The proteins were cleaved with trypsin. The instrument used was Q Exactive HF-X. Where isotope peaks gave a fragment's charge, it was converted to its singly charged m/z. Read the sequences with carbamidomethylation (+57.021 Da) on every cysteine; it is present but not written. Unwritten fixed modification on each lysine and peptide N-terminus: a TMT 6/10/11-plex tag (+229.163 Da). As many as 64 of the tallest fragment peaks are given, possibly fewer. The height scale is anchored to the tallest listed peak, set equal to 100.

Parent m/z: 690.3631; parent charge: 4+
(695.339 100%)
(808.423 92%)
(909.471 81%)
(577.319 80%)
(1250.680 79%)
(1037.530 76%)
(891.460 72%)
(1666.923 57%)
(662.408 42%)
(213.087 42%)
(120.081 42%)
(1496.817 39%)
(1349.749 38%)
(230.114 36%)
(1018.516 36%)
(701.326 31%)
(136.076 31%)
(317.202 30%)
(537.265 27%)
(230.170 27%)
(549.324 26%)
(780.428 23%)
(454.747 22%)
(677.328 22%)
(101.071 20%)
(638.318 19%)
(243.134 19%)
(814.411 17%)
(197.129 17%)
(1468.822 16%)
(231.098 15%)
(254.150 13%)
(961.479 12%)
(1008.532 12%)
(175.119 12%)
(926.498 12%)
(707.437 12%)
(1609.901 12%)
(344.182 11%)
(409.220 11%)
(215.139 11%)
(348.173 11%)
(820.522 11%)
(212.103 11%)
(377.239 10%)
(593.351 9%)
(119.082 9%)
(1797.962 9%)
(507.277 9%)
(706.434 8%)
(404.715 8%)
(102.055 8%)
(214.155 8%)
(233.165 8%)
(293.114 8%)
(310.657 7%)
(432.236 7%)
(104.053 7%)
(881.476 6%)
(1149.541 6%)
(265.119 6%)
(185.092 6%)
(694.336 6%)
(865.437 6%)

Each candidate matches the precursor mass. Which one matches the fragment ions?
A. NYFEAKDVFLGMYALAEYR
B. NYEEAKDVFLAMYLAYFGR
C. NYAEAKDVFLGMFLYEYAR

The peptide is NYAEAKDVFLGMFLYEYAR (C).

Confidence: very strong
Matched peaks:
175.119	y1
409.220	y3
701.326	y5
814.411	y6
961.479	y7
1149.541	y9
507.277	b2
1250.680	b7
1349.749	b8
1496.817	b9
1609.901	b10
1666.923	b11
1797.962	b12
1468.822	a9
102.055	immonium E
104.053	immonium M
120.081	immonium F
136.076	immonium Y
230.170	tag ion